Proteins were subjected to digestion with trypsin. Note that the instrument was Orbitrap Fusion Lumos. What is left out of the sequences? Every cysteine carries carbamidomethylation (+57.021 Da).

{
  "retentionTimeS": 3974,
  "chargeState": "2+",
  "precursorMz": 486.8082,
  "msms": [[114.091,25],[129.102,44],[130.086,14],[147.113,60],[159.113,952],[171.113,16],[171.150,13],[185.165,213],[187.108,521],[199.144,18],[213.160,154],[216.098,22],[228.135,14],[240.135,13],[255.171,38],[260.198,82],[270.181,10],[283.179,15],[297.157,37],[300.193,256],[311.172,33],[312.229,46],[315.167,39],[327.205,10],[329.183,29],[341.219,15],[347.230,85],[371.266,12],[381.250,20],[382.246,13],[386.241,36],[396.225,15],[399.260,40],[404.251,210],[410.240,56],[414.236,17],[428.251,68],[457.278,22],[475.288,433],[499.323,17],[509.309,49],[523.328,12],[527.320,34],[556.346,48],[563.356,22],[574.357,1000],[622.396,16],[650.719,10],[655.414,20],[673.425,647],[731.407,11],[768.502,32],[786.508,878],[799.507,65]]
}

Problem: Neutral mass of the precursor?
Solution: 971.602 Da, from (m/z − 1.00728) × 2.

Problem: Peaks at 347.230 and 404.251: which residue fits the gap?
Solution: The residue mass of glycine (G) is 57.021, which matches the gap of 57.021.

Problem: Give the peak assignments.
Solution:
147.11 y1 +K
260.20 y2 +L
347.23 y3 +S
404.25 y4 +G
475.29 y5 +A
574.36 y6 +V
673.43 y7 +V
786.51 y8 +L
187.11 b2 +SV
300.19 b3 +L
399.26 b4 +V
129.10 y1-H2O
130.09 y1-NH3
386.24 y4-H2O
457.28 y5-H2O
556.35 y6-H2O
655.41 y7-H2O
768.50 y8-H2O
381.25 b4-H2O
159.11 a2
371.27 a4
171.11 int(VA)
171.15 int(VV-CO)
185.17 int(VL-CO)
199.14 int(VV)
213.16 int(VL)
216.10 int(AGS)
228.14 int(VAG)
270.18 int(VVA)
312.23 int(VLV)
315.17 int(VAGS)
327.21 int(VVAG)
329.18 int(AGSL)

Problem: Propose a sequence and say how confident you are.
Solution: SVLVVAGSLK
Confidence: 0.99